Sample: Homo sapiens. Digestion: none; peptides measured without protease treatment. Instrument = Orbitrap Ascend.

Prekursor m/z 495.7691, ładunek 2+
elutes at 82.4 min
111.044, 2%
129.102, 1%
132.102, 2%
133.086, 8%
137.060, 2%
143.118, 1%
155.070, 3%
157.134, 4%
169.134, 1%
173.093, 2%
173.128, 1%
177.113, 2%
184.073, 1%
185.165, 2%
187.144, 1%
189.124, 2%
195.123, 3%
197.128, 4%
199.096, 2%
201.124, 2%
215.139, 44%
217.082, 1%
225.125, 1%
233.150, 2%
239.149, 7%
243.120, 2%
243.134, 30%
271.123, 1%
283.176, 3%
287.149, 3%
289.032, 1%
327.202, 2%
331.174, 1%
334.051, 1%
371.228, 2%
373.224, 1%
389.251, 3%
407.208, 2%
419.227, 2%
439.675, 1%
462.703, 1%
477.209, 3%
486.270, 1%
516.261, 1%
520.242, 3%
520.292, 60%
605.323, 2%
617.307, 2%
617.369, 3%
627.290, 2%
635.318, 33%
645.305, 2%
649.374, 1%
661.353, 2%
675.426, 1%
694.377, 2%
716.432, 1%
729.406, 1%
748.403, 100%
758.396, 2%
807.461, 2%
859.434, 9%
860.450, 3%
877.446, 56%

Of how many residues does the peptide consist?
A total of 8 residues.

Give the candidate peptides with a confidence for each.
IELDMRTI 0.99

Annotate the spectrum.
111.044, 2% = ?
129.102, 1% = ?
132.102, 2% = y1
133.086, 8% = ?
137.060, 2% = ?
143.118, 1% = ?
155.070, 3% = ?
157.134, 4% = ?
169.134, 1% = ?
173.093, 2% = ?
173.128, 1% = ?
177.113, 2% = ?
184.073, 1% = ?
185.165, 2% = ?
187.144, 1% = ?
189.124, 2% = ?
195.123, 3% = ?
197.128, 4% = ?
199.096, 2% = ?
201.124, 2% = ?
215.139, 44% = a2
217.082, 1% = ?
225.125, 1% = b2-H2O
233.150, 2% = y2
239.149, 7% = ?
243.120, 2% = ?
243.134, 30% = b2
271.123, 1% = ?
283.176, 3% = ?
287.149, 3% = ?
289.032, 1% = ?
327.202, 2% = ?
331.174, 1% = ?
334.051, 1% = ?
371.228, 2% = ?
373.224, 1% = ?
389.251, 3% = y3
407.208, 2% = ?
419.227, 2% = ?
439.675, 1% = ?
462.703, 1% = ?
477.209, 3% = ?
486.270, 1% = ?
516.261, 1% = int. LDMR
520.242, 3% = ?
520.292, 60% = y4
605.323, 2% = ?
617.307, 2% = y5-H2O
617.369, 3% = ?
627.290, 2% = ?
635.318, 33% = y5
645.305, 2% = ?
649.374, 1% = ?
661.353, 2% = ?
675.426, 1% = ?
694.377, 2% = ?
716.432, 1% = ?
729.406, 1% = ?
748.403, 100% = y6
758.396, 2% = ?
807.461, 2% = ?
859.434, 9% = b7
860.450, 3% = ?
877.446, 56% = y7

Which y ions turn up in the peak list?
y1, y2, y3, y4, y5, y6 and y7.

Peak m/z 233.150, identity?
mz=233.150; ion=y2; description=the last 2 residues (TI), charge 1+

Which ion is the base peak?
The identity of the m/z 748.403 peak is y6: the last 6 residues (LDMRTI), charge 1+.

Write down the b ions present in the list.
b2 and b7.